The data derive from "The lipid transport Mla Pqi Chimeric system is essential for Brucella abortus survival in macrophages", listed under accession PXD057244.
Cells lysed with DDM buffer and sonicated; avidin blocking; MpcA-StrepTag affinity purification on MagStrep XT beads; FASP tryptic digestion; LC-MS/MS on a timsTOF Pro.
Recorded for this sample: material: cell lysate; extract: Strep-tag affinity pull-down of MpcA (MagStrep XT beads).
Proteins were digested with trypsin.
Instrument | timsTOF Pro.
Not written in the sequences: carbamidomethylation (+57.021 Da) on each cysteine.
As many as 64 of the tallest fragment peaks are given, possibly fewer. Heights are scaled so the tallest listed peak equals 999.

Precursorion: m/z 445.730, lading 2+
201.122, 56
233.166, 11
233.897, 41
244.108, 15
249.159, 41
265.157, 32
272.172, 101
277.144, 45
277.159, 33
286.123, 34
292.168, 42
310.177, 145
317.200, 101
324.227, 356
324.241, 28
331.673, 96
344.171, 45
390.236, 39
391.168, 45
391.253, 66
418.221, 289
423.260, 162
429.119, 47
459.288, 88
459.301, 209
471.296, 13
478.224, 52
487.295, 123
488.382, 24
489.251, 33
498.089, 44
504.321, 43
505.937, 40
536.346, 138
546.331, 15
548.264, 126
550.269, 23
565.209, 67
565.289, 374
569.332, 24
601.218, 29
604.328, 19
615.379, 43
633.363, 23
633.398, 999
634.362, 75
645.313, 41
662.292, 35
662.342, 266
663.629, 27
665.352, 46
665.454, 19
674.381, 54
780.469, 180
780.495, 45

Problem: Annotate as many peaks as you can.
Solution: 418.221 (y3) | 565.289 (y4) | 662.342 (y5) | 331.673 (y5^2) | 344.171 (y2-17) | 548.264 (y4-17) | 645.313 (y5-17) | 201.122 (a2)

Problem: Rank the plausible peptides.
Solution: DLPFGWR
Reliability: 0.90
Could also be: n/a

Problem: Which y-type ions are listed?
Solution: y3, y4 and y5.

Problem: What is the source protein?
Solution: Conserved domain protein (BruAb1_0396, Q57EZ1), residues 302 to 308.

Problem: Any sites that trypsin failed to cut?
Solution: No missed cleavages.